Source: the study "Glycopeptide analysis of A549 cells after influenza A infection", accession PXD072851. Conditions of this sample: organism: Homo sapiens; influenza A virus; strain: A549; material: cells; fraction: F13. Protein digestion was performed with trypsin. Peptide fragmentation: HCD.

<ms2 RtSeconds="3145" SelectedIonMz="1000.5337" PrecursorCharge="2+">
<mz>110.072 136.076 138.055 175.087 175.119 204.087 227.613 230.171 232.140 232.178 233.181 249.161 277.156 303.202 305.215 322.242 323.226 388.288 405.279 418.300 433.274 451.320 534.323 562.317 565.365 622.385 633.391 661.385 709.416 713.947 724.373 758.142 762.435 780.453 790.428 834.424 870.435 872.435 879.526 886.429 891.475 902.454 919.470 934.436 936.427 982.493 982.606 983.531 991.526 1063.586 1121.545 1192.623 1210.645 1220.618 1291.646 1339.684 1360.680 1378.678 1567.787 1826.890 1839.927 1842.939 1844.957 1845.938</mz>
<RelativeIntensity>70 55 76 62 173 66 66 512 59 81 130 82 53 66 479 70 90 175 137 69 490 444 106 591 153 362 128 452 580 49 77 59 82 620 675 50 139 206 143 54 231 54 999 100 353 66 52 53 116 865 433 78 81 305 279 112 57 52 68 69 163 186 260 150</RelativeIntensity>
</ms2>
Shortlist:
- (+304.21)-QEVEEW(+15.99)VASGNK(+304.21)	highly likely, 90%
Mods: a TMTpro tag on the N-terminus, oxidation on W6 and a TMTpro tag on K12 | Chemical formula: C75[13C]14H140N18[15N]4O29 | Calculated monoisotopic mass: 1999.0508 Da | Error: +1.0 ppm | Taxon: Homo sapiens
Fragment annotation:
ion	m/z
whole tag	305.215
a1	405.279
b1	433.274
y1	451.320
a2	534.323
b2	562.317
y2	565.365
y3	622.385
a3	633.391
b3	661.385
y4	709.416
a4	762.435
y5	780.453
b4	790.428
y6	879.526
a5	891.475
b5	919.470
precursor-H2O^2	991.526
y7-H2O	1063.586
b6	1121.545
y8-H2O	1192.623
y8	1210.645
b7	1220.618
b8	1291.646
y9	1339.684
b9-H2O	1360.680
b9	1378.678
y11	1567.787